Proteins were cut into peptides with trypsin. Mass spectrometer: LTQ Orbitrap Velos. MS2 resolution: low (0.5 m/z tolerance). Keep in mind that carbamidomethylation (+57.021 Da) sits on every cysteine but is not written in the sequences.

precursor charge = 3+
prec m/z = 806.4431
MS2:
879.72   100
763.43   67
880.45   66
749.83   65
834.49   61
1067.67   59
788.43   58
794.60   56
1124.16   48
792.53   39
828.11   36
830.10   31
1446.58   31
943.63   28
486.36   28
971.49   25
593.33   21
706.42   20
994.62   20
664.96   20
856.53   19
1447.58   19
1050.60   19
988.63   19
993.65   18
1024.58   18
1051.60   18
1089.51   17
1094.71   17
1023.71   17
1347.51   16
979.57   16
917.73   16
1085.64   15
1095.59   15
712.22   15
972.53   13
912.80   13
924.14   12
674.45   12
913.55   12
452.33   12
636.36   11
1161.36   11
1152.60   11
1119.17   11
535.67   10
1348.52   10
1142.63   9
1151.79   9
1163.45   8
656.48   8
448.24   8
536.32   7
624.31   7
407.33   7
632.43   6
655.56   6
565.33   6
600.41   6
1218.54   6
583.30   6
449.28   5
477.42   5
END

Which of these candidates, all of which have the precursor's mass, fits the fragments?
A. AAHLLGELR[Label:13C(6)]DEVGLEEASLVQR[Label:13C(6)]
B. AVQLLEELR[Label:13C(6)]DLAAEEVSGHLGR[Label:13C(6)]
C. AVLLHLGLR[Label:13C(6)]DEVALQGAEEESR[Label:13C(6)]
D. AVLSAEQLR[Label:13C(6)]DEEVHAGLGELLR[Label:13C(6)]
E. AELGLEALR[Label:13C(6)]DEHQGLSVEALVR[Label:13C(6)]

Answer: D

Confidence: high
Peak labels:
| m/z | ion |
|---|---|
| 407.33 | y3+ |
| 486.36 | y9++ |
| 536.32 | y4+ |
| 593.33 | y5+ |
| 600.41 | y11++ |
| 664.96 | y12++ |
| 674.45 | b12++ |
| 706.42 | y6+ |
| 712.22 | y19+++ |
| 749.83 | y20+++ |
| 763.43 | y7+ |
| 792.53 | b14++ |
| 828.11 | b15++ |
| 834.49 | y8+ |
| 856.53 | b16++ |
| 912.80 | b17++ |
| 924.14 | y16++ |
| 971.49 | y9+ |
| 972.53 | y9+ 13C |
| 979.57 | y17-H2O++ |
| 988.63 | y17++ |
| 1067.67 | y19++ |
| 1089.51 | b10+ |
| 1119.17 | b21++ |
| 1124.16 | y20++ |
| 1218.54 | b11+ |
| 1347.51 | b12+ |
| 1348.52 | b12+ 13C |
| 1446.58 | b13+ |
| 1447.58 | b13+ 13C |